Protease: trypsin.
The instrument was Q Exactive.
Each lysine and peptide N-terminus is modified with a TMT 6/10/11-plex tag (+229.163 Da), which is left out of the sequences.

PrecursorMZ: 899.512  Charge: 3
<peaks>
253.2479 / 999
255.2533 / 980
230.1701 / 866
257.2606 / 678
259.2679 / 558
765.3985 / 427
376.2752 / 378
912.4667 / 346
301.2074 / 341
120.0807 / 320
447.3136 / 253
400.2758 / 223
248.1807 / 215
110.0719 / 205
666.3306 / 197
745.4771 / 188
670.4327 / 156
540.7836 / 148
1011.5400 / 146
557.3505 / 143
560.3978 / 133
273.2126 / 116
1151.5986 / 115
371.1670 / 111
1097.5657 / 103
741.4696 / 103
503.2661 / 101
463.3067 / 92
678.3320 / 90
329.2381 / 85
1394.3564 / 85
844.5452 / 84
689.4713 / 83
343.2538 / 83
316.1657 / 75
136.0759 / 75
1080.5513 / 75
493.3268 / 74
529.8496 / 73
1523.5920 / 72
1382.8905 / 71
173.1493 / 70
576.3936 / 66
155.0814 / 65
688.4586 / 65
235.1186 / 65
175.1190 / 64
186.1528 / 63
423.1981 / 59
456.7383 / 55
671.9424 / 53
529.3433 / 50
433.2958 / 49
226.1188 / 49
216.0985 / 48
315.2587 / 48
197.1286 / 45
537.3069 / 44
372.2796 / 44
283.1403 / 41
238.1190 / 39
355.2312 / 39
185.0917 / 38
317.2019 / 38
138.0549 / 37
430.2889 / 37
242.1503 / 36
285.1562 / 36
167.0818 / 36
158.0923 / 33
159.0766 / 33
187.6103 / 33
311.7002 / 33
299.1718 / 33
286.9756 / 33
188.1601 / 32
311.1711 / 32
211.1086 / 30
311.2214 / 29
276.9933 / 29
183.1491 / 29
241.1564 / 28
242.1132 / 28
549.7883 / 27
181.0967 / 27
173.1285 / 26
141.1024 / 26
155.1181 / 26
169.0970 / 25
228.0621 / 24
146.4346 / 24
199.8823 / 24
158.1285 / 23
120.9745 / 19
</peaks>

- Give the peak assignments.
  376.28 -> y1 +K, 447.31 -> y2 +A, 560.40 -> y3 +L, 688.46 -> y4 +Q, 745.48 -> y5 +G, 844.55 -> y6 +V, 317.20 -> b1 +S, 503.27 -> b3 +GE, 666.33 -> b4 +Y, 765.40 -> b5 +V, 912.47 -> b6 +F, 1011.54 -> b7 +V, 430.29 -> y2-NH3, 1080.55 -> b8-H2O, 1151.60 -> b9-H2O, 216.10 -> internal-ASG, 285.16 -> internal-VGQ, 299.17 -> internal-GQL, 120.08 -> immonium F, 136.08 -> immonium Y, 230.17 -> intact tag

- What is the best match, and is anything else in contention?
  SGEYVFVSAASGAVGQLVGQLAK (confidence 90%)

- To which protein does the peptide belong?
  Enoyl reductase (ER) domain-containing protein (KIW84_036265, A0A9D4Y3R0, Pisum sativum), residues 157 to 179.